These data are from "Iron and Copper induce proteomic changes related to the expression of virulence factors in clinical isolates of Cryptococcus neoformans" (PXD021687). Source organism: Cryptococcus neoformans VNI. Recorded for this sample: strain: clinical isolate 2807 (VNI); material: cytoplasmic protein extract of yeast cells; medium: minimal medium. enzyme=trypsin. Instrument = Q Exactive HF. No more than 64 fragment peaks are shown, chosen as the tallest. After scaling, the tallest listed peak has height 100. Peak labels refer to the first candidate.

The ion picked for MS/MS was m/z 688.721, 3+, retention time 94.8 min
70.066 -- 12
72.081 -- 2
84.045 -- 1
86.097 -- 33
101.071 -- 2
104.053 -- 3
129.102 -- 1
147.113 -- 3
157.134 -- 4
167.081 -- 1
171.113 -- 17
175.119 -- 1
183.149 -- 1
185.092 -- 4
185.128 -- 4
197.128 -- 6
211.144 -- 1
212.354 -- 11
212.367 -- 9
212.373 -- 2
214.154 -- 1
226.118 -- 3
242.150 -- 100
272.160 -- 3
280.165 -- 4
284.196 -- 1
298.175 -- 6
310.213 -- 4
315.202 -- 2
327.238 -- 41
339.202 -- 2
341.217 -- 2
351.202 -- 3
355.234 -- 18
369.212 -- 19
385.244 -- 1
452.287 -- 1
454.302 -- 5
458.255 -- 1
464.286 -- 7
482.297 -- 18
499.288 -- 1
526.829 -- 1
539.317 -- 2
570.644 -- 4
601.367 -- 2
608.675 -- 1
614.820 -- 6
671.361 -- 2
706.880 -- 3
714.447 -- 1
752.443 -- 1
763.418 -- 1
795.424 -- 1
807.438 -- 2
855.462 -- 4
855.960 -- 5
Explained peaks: {"147.113": "y1 +K", "315.202": "y3 +PA", "499.288": "y5 +PS", "752.443": "y7 +PR", "458.255": "y8 2+ +Y", "614.820": "y11 2+ +PTD", "671.361": "y12 2+ +L", "706.880": "y13 2+ +A", "763.418": "y14 2+ +L", "855.462": "y16 2+ +PS", "171.113": "b2 +LG", "242.150": "b3 +A", "355.234": "b4 +L", "452.287": "b5 +P", "539.317": "b6 +S", "129.102": "y1-H2O", "298.175": "y3-NH3", "214.154": "a3", "327.238": "a4", "157.134": "int(AL-CO)", "167.081": "int(PS-H2O)", "183.149": "int(LP-CO)", "185.092": "int(PS)", "185.128": "int(AL)", "211.144": "int(LP)", "272.160": "int(SLA)", "339.202": "int(GALP)", "369.212": "int(ALPS)", "385.244": "int(SLAL)", "482.297": "int(PSLAL)", "70.066": "imm P", "86.097": "imm L/I", "855.960": "y16 2+ isotope"}
Candidates, best first:
1) LGALPSLALPTDYPRPSPAK, 99%
Molecular formula: C95H154N24O27 | Monoisotopic mass: 2063.1415 Da | Bonds covered: 13 of 19 | From protein: Alpha-aminoadipate reductase (CNAG_03588, J9VYK4) | Species: Cryptococcus neoformans | Measured neutral mass: 2063.141 Da